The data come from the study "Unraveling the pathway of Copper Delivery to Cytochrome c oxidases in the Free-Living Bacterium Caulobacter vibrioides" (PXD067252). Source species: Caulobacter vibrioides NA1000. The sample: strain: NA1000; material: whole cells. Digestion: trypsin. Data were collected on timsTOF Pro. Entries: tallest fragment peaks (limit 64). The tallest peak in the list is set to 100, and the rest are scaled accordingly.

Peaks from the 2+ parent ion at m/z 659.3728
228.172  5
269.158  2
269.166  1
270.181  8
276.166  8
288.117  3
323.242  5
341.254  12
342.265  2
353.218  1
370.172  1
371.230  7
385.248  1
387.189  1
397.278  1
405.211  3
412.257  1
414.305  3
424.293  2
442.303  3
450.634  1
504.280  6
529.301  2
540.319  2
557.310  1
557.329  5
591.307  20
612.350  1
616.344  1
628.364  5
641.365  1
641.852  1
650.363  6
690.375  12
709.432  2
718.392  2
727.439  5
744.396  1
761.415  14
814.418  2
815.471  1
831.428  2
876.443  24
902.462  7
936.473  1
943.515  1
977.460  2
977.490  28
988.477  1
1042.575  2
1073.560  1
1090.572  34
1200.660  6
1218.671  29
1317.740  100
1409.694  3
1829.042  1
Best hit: VKLTDAVSVETR
Confidence: 99%
Modified residues: none; Theoretical neutral mass: 1316.7300 Da; Precursor mass error: +0.8 ppm; Bonds covered: 10 of 11; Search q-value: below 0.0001; Protein: Vitamin B12 receptor (CCNA_01826, A0A0H3C7I0); Location: 239-250; Species: Caulobacter vibrioides; Precursor neutral mass: 1316.731 Da; Stretches of unproven order: T11-R12
Labelled peaks:
228.172  5 b2+
269.158  2 ?
269.166  1 ?
270.181  8 ?
276.166  8 y2+
288.117  3 int(TDA)
323.242  5 b3-H2O+
341.254  12 b3+
342.265  2 ?
353.218  1 ?
370.172  1 ?
371.230  7 ?
385.248  1 ?
387.189  1 int(TDAV)
397.278  1 ?
405.211  3 y3+
412.257  1 ?
414.305  3 a4+
424.293  2 b4-H2O+
442.303  3 b4+
450.634  1 ?
504.280  6 y4+
529.301  2 ?
540.319  2 ?
557.310  1 ?
557.329  5 b5+
591.307  20 y5+
612.350  1 ?
616.344  1 ?
628.364  5 b6+
641.365  1 ?
641.852  1 ?
650.363  6 p-H2O++
690.375  12 y6+
709.432  2 b7-H2O+
718.392  2 ?
727.439  5 b7+
744.396  1 y7-NH3+
761.415  14 y7+
814.418  2 ?
815.471  1 ?
831.428  2 ?
876.443  24 y8+
902.462  7 ?
936.473  1 ?
943.515  1 ?
977.460  2 ?
977.490  28 y9+
988.477  1 ?
1042.575  2 b10+
1073.560  1 y10-NH3+
1090.572  34 y10+
1200.660  6 y11-H2O+
1218.671  29 y11+
1317.740  100 p+
1409.694  3 ?
1829.042  1 ?